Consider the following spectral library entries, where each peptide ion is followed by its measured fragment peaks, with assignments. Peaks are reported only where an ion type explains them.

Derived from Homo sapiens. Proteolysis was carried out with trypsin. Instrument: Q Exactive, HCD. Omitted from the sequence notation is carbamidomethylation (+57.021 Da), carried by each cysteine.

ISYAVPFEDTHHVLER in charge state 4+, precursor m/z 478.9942
102.055; 0.053 "imm E" | 110.071; 0.390 "imm H" |
120.081; 0.559 "imm F" | 136.075; 0.664 "imm Y" |
173.128; 0.178 "a2" | 175.119; 0.353 "y1" |
201.123; 0.167 "b2" | 207.113; 0.168 "internal YA-CO" |
217.133; 0.455 "internal PF-CO" | 223.107; 0.551 "internal SY-CO" |
235.107; 0.342 "internal YA" | 237.135; 0.048 "internal HV" |
239.113; 0.094 "internal TH" | 245.128; 0.225 "internal PF" |
249.123; 0.075 "internal FE-CO" | 251.102; 0.548 "internal SY" |
277.118; 0.086 "internal FE" | 304.130; 0.047 "internal SYA-H2O" |
304.161; 0.110 "y2" | 322.139; 0.740 "internal SYA" |
327.189; 0.212 "y5^2" | 346.176; 0.379 "b3-H2O" |
364.186; 0.189 "b3" | 374.170; 0.104 "internal PFE" |
392.145; 0.066 "internal FED" | 395.719; 0.180 "y6^2" |
407.229; 0.092 "a4" | 417.212; 0.046 "b4-H2O" |
417.244; 0.390 "y3" | 421.207; 0.191 "internal SYAV" |
435.223; 0.271 "b4" | 446.242; 0.240 "y7^2" |
460.561; 0.228 "y11^3" | 489.197; 0.158 "internal PFED" |
503.756; 0.198 "y8^2" | 516.313; 0.544 "y4" |
534.291; 0.088 "b5" | 559.271; 0.294 "y9-H2O^2" |
568.277; 0.408 "y9^2" | 632.806; 0.073 "y10-H2O^2" |
636.343; 0.047 "y5-NH3" | 641.811; 0.688 "y10^2" |
653.371; 0.992 "y5" | 681.335; 0.108 "y11-H2O^2" |
690.337; 1.000 "y11^2" | 727.303; 0.120 "internal PFEDTH" |
739.872; 0.051 "y12^2" | 790.430; 0.317 "y6" |
891.477; 0.242 "y7" | 1006.504; 0.251 "y8" |
1135.547; 0.261 "y9" | 1282.616; 0.118 "y10"
Assignment confidence: 99%

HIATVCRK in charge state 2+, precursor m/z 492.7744
110.071; 0.634 "imm H" | 129.102; 0.251 "y1-H2O" |
130.086; 0.058 "y1-NH3" | 147.113; 0.099 "y1" |
223.155; 0.790 "a2" | 251.150; 0.380 "b2" |
304.176; 0.076 "b3-H2O" | 419.720; 0.033 "b7^2" |
424.243; 0.027 "y7^2" | 463.243; 0.014 "y3" |
483.769; 0.034 "prec-H2O^2" | 484.263; 0.032 "prec-NH3^2" |
562.312; 0.030 "y4" | 663.359; 0.101 "y5" |
716.386; 0.039 "y6-H2O" | 717.372; 0.064 "y6-NH3" |
734.395; 1.000 "y6" | 830.455; 0.026 "y7-NH3" |
847.479; 0.354 "y7"
Assignment confidence: 99%

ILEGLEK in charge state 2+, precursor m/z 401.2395
102.055; 0.065 "imm E" | 129.102; 0.160 "y1-H2O" |
130.086; 0.084 "y1-NH3" | 143.118; 0.035 "internal GL-CO" |
147.113; 0.160 "y1" | 169.061; 0.020 "internal EG-H2O" |
171.113; 0.050 "internal GL" | 187.071; 0.081 "internal EG" |
199.180; 0.768 "a2" | 215.139; 0.047 "internal LE-CO" |
227.175; 0.182 "b2" | 243.134; 0.120 "internal LE" |
258.145; 0.266 "y2-H2O" | 276.155; 0.272 "y2" |
282.144; 0.074 "internal LEG-H2O" | 300.155; 0.221 "internal LEG" |
385.244; 0.081 "a4" | 389.239; 0.077 "y3" |
413.239; 0.042 "b4" | 429.197; 0.093 "internal EGLE" |
446.260; 0.413 "y4" | 557.292; 0.310 "y5-H2O" |
575.302; 0.956 "y5" | 670.375; 0.021 "y6-H2O" |
688.385; 1.000 "y6"
Assignment confidence: 99%

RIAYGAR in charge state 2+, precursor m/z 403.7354
112.087; 0.220 "imm R-NH3" | 129.066; 0.025 "internal GA" |
136.076; 0.075 "imm Y" | 157.108; 0.151 "y1-H2O" |
158.092; 0.344 "y1-NH3" | 175.119; 0.633 "y1" |
229.129; 0.067 "y2-NH3" | 242.197; 0.034 "a2" |
253.166; 0.070 "b2-NH3" | 286.151; 0.131 "y3-NH3" |
292.129; 0.043 "internal AYG" | 303.177; 0.047 "y3" |
324.202; 0.033 "b3-NH3" | 341.229; 0.098 "b3" |
394.731; 0.072 "prec-H2O^2" | 395.221; 1.000 "prec-NH3^2" |
449.214; 0.065 "y4-NH3" | 466.240; 0.132 "y4" |
476.297; 0.089 "a4" | 487.265; 0.037 "b4-NH3" |
504.292; 0.116 "b4" | 520.250; 0.040 "y5-NH3" |
533.318; 0.059 "a5" | 537.277; 0.581 "y5" |
544.286; 0.130 "b5-NH3" | 561.313; 0.412 "b5" |
604.355; 0.483 "a6" | 615.324; 0.097 "b6-NH3" |
632.350; 0.346 "b6" | 633.339; 0.089 "y6-NH3" |
650.360; 0.643 "y6"
Assignment confidence: 99%